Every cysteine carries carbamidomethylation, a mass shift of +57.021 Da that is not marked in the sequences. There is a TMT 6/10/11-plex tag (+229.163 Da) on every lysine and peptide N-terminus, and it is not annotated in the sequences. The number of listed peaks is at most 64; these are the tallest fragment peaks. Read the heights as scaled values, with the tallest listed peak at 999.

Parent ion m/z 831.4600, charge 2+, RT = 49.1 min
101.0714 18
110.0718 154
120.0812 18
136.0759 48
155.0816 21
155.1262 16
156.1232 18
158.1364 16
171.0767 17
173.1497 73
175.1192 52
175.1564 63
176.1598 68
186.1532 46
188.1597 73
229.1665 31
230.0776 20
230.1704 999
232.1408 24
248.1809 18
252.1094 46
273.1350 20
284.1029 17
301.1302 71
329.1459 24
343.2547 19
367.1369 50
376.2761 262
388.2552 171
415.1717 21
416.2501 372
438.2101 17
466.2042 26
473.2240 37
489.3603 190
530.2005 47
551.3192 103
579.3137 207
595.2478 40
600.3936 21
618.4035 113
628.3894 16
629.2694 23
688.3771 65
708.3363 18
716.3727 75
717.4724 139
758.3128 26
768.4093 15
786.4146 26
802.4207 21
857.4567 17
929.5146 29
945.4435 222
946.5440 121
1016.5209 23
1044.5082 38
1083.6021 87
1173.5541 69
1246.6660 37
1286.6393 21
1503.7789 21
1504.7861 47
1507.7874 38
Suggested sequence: WYHNDVELK (prob. 99%)
Modified residues: only the fixed ones | Molecular formula: C72[13C]8H118N16[15N]2O20 | Calculated mass: 1660.8979 Da | Precursor mass error: +4.5 ppm | Bonds covered: 7 of 8 | Protein match: Titin (Ttn, A2ASS6) | Location: 2305-2313 | Species: Mus musculus | Observed mass: 1660.905 Da
Interpreted peaks: immonium H at 110.07, immonium Y at 136.08, internal ND at 230.08, intact tag at 230.17, internal HN at 252.11, internal YH-CO at 273.14, internal YH at 301.13, internal NDV at 329.15, internal HND at 367.14, y1 at 376.28, a1 at 388.26, internal YHN at 415.17, b1 at 416.25, internal HNDV at 466.20, b5++ at 473.22, y2 at 489.36, internal YHND at 530.20, a2 at 551.32, b2 at 579.31, y3-H2O at 600.39, y3 at 618.40, a3 at 688.38, b3 at 716.37, y4 at 717.47, y6-NH3 at 929.51, b5 at 945.44, y6 at 946.54, a6 at 1016.52, b6 at 1044.51, y7 at 1083.60, b7 at 1173.55, y8 at 1246.67, b8 at 1286.64

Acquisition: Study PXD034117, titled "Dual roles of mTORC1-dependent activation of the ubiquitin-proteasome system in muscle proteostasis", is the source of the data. The origin of the sample is Mus musculus. Gastrocnemius or tibialis anterior lysed in SDC, trypsin digested, TMT 10-plex labeled, high-pH fractionated into 12 fractions; nanoLC (EASY-nLC 1000, C18, 90 min gradient) on Q Exactive HF, HCD. Recorded for this sample: material: skeletal muscle. The sample was digested using trypsin. These spectra were measured on Q Exactive HF.